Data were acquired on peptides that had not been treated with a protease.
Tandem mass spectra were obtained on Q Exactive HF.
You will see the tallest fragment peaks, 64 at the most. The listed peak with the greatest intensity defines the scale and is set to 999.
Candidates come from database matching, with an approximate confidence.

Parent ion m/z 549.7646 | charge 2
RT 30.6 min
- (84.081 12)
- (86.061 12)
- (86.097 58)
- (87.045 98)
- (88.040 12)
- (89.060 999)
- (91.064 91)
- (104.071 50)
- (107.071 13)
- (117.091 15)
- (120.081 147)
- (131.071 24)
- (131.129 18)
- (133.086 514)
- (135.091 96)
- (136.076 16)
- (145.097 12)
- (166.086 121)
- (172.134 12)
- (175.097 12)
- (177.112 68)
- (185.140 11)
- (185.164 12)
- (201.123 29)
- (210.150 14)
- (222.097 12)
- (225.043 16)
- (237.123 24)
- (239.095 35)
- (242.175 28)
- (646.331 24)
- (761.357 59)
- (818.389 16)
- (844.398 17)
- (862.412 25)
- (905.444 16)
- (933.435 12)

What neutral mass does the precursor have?
1097.515 Da, the result of (m/z minus 1.00728) times 2.

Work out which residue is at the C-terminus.
Phenylalanine, symbol F.

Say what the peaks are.
86.10	Imm-L/I
88.04	a(1)
120.08	Imm-F
166.09	y(1)
201.12	a(2)
237.12	y(2)
646.33	b(5)
761.36	b(6)
844.40	b(7)-H2O
862.41	b(7)
905.44	a(8)
933.44	b(8)

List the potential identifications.
DIRNFDTAF (99%)

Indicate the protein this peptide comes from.
Serine/threonine-protein kinase Sgk3 (SGK3, Q96BR1), residues 445 to 453.